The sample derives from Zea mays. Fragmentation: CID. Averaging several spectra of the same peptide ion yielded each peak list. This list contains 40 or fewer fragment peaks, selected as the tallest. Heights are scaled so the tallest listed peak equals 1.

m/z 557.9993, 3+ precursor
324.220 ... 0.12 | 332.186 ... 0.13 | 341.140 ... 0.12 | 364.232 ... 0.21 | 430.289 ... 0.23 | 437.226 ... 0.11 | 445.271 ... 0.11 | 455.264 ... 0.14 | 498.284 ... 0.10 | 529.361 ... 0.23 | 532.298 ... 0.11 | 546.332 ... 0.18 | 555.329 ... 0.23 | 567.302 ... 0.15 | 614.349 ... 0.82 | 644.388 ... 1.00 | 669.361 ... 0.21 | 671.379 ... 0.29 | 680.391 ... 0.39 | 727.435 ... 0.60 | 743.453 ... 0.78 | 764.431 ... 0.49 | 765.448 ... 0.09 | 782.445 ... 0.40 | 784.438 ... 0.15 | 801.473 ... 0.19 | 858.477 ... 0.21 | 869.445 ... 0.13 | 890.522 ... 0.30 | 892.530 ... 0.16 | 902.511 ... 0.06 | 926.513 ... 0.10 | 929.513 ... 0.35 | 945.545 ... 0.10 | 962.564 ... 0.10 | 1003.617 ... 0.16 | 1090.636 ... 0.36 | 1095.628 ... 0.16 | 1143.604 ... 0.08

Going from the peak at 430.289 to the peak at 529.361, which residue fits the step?
Observed 99.072, residue mass 99.068, matched to valine (V).

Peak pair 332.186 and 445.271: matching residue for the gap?
The residue matching the gap of 113.085 is leucine or isoleucine (L/I), residue mass 113.084.

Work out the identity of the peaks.
y4 (430.29); y5 +V (529.36); y6 +D (644.39); y7 +V (743.45); y8 +F (890.52); y9 +L (1003.62); y10 +S (1090.64); y11(2+) +H (614.35); y13(2+) +LL (727.44); b3 +AFL (332.19); b4 +L (445.27); b6 +HS (669.36); b7 +L (782.45); b8 +F (929.51); b10 +VD (1143.60); b7-18 (764.43); internal LLH (364.23)

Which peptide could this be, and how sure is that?
AFLLHSLFVDVAVLK
ID confidence: 99%
Alternatives: -

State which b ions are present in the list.
b3, b4, b6, b7, b8 and b10.

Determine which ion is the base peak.
The ion at m/z 644.388 is y6, corresponding to the last 6 residues (DVAVLK), charge 1+.

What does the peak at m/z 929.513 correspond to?
The peak at m/z 929.513 is the ion b8, which here means the first 8 residues (AFLLHSLF), charge 1+.